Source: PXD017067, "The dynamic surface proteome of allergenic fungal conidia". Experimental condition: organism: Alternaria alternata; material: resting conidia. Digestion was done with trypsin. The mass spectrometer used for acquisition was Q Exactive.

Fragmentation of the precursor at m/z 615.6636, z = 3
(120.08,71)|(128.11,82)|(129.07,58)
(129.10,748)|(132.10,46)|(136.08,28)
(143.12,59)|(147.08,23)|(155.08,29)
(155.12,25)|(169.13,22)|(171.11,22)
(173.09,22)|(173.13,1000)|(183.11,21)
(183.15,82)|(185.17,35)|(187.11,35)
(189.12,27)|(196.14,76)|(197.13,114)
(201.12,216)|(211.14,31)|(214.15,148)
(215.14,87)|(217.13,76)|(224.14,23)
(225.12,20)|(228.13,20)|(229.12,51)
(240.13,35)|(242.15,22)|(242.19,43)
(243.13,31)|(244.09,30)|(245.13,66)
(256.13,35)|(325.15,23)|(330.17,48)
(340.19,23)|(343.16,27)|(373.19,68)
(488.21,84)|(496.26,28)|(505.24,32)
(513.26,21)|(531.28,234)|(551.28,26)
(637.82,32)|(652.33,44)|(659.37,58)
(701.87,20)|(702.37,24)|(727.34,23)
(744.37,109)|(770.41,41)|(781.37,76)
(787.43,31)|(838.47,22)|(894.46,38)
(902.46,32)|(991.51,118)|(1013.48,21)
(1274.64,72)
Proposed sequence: TVELKPFQDQKPGTSGL 0.99
Mods: none
Theoretical neutral mass: 1843.9680 Da
Explained intensity: 57%
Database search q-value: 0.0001
Stretches of unproven order: T1-V2, P6-Q8, P12-S15
Fragment annotation:
132.10 → y1
189.12 → y2
531.28 → y6
659.37 → y7
787.43 → y8
902.46 → y9
1274.64 → y12
637.82 → y12 2+
701.87 → y13 2+
201.12 → b2
330.17 → b3
171.11 → y2-H2O
513.26 → y6-H2O
770.41 → y8-NH3
1013.48 → y10-NH3
183.11 → b2-H2O
173.13 → a2
155.08 → internal-PG
215.14 → internal-EL-CO
217.13 → internal-PF-CO
225.12 → internal-EL-H2O
229.12 → internal-VE
242.19 → internal-LK
243.13 → internal-EL
244.09 → internal-QD
245.13 → internal-PF
256.13 → internal-PGT
343.16 → internal-PGTS
373.19 → internal-PFQ
488.21 → internal-PFQD
744.37 → internal-PFQDQK
120.08 → Imm-F
702.37 → y13 2+ isotope